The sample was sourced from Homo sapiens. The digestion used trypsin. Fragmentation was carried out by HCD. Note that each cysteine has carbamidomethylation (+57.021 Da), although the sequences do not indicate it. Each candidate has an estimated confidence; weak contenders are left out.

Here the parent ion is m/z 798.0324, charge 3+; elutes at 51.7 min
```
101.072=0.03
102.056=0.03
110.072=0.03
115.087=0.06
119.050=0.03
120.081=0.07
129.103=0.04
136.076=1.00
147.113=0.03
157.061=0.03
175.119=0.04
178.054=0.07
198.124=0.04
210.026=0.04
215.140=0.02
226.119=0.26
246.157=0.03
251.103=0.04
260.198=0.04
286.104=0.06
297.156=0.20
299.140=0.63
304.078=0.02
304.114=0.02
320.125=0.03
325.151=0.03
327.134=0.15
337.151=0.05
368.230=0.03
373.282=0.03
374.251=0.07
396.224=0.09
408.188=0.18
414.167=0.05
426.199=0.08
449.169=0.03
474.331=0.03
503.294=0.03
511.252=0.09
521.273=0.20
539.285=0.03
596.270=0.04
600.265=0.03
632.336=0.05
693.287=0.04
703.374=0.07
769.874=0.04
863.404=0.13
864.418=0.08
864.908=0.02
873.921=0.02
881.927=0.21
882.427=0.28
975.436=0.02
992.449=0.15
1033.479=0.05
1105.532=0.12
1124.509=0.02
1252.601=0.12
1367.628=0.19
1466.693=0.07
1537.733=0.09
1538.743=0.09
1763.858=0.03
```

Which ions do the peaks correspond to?
imm. Q = 101.072; imm. E = 102.056; imm. F = 120.081; y1-H2O = 129.103; imm. Y = 136.076; y1 = 147.113; int(PQ-CO) = 198.124; int(PQ) = 226.119; int(YS) = 251.103; int(SSE-H2O) = 286.104; int(PQA) = 297.156; a2 = 299.140; int(SSE) = 304.114; b2 = 327.134; y3 = 374.251; int(PQAV) = 396.224; b3 = 414.167; int(EPQA) = 426.199; y4 = 503.294; int(PQAVD) = 511.252; y5 = 632.336; y6 = 703.374; y7 = 863.404; y15^2 = 881.927; y15^2 13C = 882.427; y8 = 992.449; y18^2 = 1033.479; y9 = 1105.532; y10 = 1252.601; y11 = 1367.628; y12 = 1466.693; y13 = 1537.733; y13 13C = 1538.743

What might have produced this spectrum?
YYSSEPQAVDFLECAEEARK
Conf.: 99%

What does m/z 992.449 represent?
The peak at m/z 992.449 is y8: the last 8 residues (ECAEEARK), charge 1+.

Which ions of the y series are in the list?
y1, y3, y4, y5, y6, y7, y8, y9, y10, y11, y12, y13, y15 and y18.

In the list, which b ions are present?
b2 and b3.

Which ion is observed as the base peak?
The signal at m/z 136.076 corresponds to imm. Y, namely the immonium ion of tyrosine.